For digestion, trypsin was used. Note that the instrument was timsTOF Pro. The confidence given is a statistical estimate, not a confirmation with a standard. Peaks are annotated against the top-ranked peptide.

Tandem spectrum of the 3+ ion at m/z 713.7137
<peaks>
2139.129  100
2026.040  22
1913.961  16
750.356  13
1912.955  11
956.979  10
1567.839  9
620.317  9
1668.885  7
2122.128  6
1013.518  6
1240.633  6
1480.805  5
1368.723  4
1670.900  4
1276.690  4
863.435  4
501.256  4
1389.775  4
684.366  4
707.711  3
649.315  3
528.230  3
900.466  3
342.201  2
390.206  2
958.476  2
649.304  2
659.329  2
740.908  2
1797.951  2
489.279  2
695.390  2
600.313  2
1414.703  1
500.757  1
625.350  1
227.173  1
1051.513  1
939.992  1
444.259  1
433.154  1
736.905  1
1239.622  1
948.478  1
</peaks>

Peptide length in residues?
It contains 20 residues.

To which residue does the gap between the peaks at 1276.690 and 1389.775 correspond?
It works out to 113.085, which fits leucine or isoleucine (L/I) (residue mass 113.084).

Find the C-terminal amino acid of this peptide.
Arginine, i.e. R.

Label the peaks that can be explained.
- 390.206: y(4)
- 489.279: y(5) +V
- 649.304: y(6) +C[Carbamidomethyl]
- 750.356: y(7) +T
- 863.435: y(8) +L
- 500.757: y(9)++ +H
- 1239.622: y(12) +PAA
- 620.317: y(12)++
- 684.366: y(13)++ +K
- 1480.805: y(14) +L
- 740.908: y(14)++
- 1567.839: y(15) +S
- 1668.885: y(16) +T
- 1797.951: y(17) +E
- 1912.955: y(18) +D
- 956.979: y(18)++
- 2026.040: y(19) +L
- 1013.518: y(19)++
- 227.173: b(2) +IL
- 342.201: b(3) +D
- 659.329: b(6) +ETS
- 1276.690: b(12)
- 1389.775: b(13) +L
- 695.390: b(13)++
- 948.478: y(18)-NH3++
- 736.905: b(14)-H2O++
- 707.711: precursor-H2O+++
- 2139.129: precursor
- 433.154: int(DETS)
- 1913.961: y(18) isotope

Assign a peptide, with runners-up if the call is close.
1) ILDETSLKPAAHLTC[Carbamidomethyl]VGASR [99%]

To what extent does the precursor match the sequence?
Calculated m/z 713.7124 implies an error of +1.8 ppm.

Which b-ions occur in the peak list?
b2, b3, b6, b12 and b13.

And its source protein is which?
Methylenetetrahydrofolate reductase (CCNA_02224, A0A0H3C9A8), residues 77 to 96.